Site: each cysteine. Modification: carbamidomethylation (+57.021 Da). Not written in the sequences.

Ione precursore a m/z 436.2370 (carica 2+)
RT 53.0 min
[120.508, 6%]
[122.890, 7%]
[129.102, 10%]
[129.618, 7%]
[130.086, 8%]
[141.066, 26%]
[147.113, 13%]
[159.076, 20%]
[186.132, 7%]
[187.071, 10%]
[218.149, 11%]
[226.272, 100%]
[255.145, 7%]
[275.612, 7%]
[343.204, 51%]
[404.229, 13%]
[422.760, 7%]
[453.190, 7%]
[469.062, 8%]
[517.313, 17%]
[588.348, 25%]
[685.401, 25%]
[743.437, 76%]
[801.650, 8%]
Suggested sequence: ADPALWAK
Conf.: 99%
Theoretical neutral mass: 870.4600 Da; Mass error: -0.6 ppm; Explained intensity: 43%; Protein match: Clathrin heavy chain (CHLRE_02g101400v5, A0A2K3E2B8); Position in protein: 962-969
Peak assignments: 129.10: y1-H2O; 130.09: y1-NH3; 147.11: y1; 159.08: a2; 187.07: b2; 218.15: y2; 343.20: y6++; 404.23: y3; 517.31: y4; 588.35: y5; 685.40: y6

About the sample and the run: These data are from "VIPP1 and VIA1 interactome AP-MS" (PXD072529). Species in the dataset: Synechocystis sp. PCC 6803 and Chlamydomonas reinhardtii. Experimental condition: extract: co-immunoprecipitation eluate, in-gel trypsin digest. The digestion used trypsin. Dissociation method: HCD.